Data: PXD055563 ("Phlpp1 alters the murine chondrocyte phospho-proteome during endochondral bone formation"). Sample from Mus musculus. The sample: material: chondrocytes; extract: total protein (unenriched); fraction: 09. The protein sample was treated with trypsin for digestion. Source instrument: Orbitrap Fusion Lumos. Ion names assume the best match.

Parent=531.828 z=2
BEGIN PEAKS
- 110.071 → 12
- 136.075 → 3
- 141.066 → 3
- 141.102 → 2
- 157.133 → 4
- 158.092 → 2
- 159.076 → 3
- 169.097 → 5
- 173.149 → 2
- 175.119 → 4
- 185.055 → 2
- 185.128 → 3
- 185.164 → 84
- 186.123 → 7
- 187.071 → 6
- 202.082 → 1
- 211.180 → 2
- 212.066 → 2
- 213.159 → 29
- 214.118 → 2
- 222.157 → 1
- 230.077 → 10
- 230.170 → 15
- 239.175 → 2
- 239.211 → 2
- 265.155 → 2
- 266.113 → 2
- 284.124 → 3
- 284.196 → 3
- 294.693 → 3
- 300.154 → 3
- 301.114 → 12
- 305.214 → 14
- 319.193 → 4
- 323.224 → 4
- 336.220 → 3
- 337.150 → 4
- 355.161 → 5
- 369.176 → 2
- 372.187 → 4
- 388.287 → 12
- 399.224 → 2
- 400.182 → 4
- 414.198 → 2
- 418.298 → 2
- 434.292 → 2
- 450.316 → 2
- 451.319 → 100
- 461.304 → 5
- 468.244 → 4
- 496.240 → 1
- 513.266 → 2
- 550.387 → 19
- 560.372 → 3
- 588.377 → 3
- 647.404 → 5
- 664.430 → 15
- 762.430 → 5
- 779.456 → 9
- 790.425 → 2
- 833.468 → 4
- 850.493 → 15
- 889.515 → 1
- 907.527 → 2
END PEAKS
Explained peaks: {"internal-IA-28": 157.133, "internal-AD-28": 159.076, "internal-IA": 185.128, "a_2": 185.164, "internal-NV-28": 186.123, "internal-AD": 187.071, "internal-DN-28": 202.082, "b_2": 213.159, "internal-NV": 214.118, "internal-DN": 230.077, "b_3": 284.196, "internal-IAD": 300.154, "internal-ADN": 301.114, "tag ion": 305.214, "b_4": 399.224, "internal-ADNV": 400.182, "internal-IADN": 414.198, "y_1-17": 434.292, "y_1": 451.319, "b_5-17": 496.240, "b_5": 513.266, "y_2": 550.387, "y_3-17": 647.404, "y_3": 664.430, "y_4-17": 762.430, "y_4": 779.456, "y_5-17": 833.468, "y_5": 850.493}
Proposed sequence: VIADNVK[+304.2071]
Certainty: 0.95
Lower-ranked matches: none found
Mods: a TMTpro tag on K7
Formula: C41[13C]7H84N10[15N]2O14
Calculated monoisotopic mass: 1061.6405 Da
Source protein: Triosephosphate isomerase (Tpi1, P17751)
Location: 150-156
Observed mass: 1061.641 Da
Order taken from the database: V1-I2